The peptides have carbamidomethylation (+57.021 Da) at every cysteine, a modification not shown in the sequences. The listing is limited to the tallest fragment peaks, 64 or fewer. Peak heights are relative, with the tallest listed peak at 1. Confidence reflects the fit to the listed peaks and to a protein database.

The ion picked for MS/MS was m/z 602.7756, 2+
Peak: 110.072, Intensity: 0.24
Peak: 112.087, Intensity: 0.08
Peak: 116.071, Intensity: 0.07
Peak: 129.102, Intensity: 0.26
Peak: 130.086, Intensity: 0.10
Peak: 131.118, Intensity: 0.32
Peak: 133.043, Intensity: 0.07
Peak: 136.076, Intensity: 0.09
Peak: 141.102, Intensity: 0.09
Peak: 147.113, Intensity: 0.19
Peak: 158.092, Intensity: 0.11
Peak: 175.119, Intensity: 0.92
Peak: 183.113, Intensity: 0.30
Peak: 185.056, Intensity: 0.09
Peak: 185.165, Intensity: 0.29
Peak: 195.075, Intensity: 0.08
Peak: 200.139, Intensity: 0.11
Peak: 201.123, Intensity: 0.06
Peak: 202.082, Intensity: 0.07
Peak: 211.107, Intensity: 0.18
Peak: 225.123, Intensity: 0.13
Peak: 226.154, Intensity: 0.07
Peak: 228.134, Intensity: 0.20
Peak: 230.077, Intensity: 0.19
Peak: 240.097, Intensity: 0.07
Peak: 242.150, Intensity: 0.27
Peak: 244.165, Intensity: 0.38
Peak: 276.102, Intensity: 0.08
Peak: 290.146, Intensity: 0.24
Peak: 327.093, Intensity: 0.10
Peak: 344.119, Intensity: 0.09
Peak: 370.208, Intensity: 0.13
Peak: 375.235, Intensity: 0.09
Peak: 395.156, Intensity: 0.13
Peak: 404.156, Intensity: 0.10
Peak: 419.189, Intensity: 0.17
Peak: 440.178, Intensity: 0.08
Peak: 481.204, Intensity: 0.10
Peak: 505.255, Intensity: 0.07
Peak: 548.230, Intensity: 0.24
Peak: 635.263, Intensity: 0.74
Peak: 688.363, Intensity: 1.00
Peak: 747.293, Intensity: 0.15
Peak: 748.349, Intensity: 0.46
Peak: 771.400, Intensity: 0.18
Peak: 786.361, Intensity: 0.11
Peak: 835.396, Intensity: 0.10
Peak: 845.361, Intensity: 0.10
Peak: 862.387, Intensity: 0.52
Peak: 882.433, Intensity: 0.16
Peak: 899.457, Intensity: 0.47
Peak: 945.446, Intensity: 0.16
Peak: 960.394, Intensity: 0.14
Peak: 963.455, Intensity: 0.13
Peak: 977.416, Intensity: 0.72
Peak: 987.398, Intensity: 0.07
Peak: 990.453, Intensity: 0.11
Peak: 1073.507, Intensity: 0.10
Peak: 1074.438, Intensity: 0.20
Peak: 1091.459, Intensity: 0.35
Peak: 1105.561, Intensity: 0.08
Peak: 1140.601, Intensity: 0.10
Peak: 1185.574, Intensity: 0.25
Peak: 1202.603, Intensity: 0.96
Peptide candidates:
1. INN[+0.9840]NLSEEDR 98%
Calculated monoisotopic mass: 1203.5368 Da | Error: -0.1 ppm | Explained intensity: 41% | Bond coverage: 9 of 9 | Organism: Spodoptera frugiperda | Measured neutral mass: 1203.537 Da | Residues the ladder does not order: none
Peaks accounted for: 175.119 y1, 290.146 y2, 419.189 y3, 548.230 y4, 635.263 y5, 748.349 y6, 862.387 y7, 977.416 y8, 1091.459 y9, 228.134 b2, 786.361 b7, 158.092 y1-NH3, 845.361 y7-NH3, 960.394 y8-NH3, 1074.438 y9-NH3, 211.107 b2-NH3, 440.178 b4-NH3, 200.139 a2, 344.119 internal NN[+0.9840]N, 112.087 imm. R-NH3

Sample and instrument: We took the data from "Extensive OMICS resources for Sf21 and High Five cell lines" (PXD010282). The study covers Spodoptera frugiperda and Trichoplusia ni. The sample: strain: Sf21; material: cells; extract: tryptic peptides, high pH reversed-phase prefractionated; method: MaxQuant Andromeda peak list, HCD FTMS. The digesting enzyme was trypsin. The software merged each recognised isotope cluster into one peak at charge 1.